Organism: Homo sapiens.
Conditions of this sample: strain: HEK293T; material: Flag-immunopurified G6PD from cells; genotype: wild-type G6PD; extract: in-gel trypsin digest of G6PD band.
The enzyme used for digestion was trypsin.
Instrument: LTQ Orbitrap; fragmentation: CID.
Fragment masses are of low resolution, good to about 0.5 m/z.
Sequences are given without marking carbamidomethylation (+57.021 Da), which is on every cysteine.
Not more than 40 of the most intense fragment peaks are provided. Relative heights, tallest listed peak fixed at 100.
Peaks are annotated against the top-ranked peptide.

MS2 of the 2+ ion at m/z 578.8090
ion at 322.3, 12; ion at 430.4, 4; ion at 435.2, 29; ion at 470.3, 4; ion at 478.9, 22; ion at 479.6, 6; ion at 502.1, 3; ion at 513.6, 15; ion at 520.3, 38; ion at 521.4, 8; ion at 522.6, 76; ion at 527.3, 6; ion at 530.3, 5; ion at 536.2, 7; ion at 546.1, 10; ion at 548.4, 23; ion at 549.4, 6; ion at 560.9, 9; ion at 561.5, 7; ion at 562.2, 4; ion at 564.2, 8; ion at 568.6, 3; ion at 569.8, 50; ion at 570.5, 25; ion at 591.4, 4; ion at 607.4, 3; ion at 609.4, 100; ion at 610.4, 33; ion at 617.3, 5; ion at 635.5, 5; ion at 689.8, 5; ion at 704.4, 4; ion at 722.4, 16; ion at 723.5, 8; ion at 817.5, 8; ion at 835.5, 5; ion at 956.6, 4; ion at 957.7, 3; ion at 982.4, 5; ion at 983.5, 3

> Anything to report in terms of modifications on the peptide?
No.

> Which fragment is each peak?
322.3 y2 +FR, 435.2 y3 +I, 522.6 y4 +S, 722.4 b6, 835.5 b7 +I, 982.4 b8 +F, 704.4 b6-H2O, 817.5 b7-H2O, 607.4 a5, 569.8 parent-H2O^2+, 723.5 b6 isotope, 983.5 b8 isotope

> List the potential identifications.
  DRSYLSIFR - 0.95
  DRSYSLIFR - 0.05
Two adjacent residues could be the other way round.

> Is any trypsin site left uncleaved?
1, on the C-terminal side of R2.

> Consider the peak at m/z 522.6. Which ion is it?
The signal at m/z 522.6 corresponds to y4, namely the last 4 residues (SIFR), charge 1+.